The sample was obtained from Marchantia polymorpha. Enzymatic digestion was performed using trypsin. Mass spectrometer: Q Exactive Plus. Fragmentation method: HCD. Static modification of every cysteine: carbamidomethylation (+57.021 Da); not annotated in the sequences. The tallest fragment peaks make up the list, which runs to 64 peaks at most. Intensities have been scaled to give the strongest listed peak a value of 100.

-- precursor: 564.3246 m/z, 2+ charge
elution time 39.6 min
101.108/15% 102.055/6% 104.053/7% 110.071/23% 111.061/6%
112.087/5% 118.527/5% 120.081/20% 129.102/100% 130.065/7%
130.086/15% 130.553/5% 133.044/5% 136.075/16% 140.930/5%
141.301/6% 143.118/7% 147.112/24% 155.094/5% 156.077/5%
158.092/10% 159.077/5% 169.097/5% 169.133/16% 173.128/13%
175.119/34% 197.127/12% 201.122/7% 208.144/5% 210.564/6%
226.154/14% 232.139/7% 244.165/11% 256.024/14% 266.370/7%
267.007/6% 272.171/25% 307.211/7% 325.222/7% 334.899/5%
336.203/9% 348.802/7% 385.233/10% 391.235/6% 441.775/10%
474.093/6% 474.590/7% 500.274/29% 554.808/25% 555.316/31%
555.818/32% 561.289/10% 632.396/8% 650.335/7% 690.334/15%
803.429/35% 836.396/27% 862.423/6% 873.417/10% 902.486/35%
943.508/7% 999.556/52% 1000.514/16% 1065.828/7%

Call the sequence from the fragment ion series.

The precursor appears at m/z 564.3246 with charge 2+; its neutral mass is 1126.635 Da.

For the y series, read from the C-terminus and start from water plus a proton (19.018):
y1 175.119: +156.101 = R
y2 232.139: +57.020 = G
y? 561.289: +329.150 = residues not identified by this step
y? 690.334: +129.045 = E
y? 803.429: +113.095 = L/I
y? 902.486: +99.057 = V
y? 999.556: +97.070 = P
The gap from the last y ion to the whole peptide (MH+) is 128.09, which corresponds to K

b-ion series, N-terminus onward, starting at 1.007 (a proton):
b2 226.154: +225.147 = maybe K + P; order not shown
b3 325.222: +99.068 = V

Partial sequence: KPVLE[329.150]GR. Mass does not tell L from I, so L stands for either.

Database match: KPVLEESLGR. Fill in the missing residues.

ESL weighs 329.159, for the gap of 329.150.
Its calculated mass is 1126.635 Da, and the precursor gives 1126.635.

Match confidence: confident
Interpreted peaks: 999.556 [y9], 803.429 [y7], 902.486 [y8], 175.119 [y1], 555.818 [p-NH3^2], 555.316 [p-H2O^2], 500.274 [y9^2], 101.108 [a1], 690.334 [y6], 226.154 [b2], 561.289 [y5], 158.092 [y1-NH3], 307.211 [b3-H2O], 325.222 [b3], 232.139 [y2], 102.055 [immonium E], 208.144 [b2-H2O], 112.087 [immonium R-NH3]